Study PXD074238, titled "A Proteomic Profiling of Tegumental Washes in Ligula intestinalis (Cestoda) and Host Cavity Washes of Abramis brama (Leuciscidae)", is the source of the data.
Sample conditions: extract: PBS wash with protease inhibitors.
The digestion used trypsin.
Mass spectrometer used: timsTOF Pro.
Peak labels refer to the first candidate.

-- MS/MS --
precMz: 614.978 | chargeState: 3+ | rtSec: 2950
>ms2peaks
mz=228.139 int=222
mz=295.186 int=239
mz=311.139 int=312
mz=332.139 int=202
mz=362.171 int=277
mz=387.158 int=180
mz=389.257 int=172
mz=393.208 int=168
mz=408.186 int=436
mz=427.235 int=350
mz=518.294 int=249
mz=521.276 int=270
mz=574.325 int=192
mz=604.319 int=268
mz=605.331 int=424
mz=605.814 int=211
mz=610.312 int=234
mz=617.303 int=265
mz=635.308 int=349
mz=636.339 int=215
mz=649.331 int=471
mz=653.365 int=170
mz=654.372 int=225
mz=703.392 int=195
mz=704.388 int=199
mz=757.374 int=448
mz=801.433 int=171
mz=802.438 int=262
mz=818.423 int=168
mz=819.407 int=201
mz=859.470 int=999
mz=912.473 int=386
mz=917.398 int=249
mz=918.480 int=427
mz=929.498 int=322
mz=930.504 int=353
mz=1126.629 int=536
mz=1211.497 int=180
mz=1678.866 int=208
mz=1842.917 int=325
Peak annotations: 389.257 is y3+ +TLR | 518.294 is y4+ +E | 649.331 is y5+ +M | 859.470 is y7+ +PI | 408.186 is b3+ +(fo)-HLE | 521.276 is b4+ +I | 635.308 is b5+ +N | 617.303 is b5-H2O+ | 1842.917 is prec+
Likeliest peptide: (fo)-HLEINPDHPIMETLR (probable)
Modified residues: formylation on the N-terminus
Molecular formula: C80H127N23O25S
Explained intensity: 30%
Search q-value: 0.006
Neutral mass: 1841.912 Da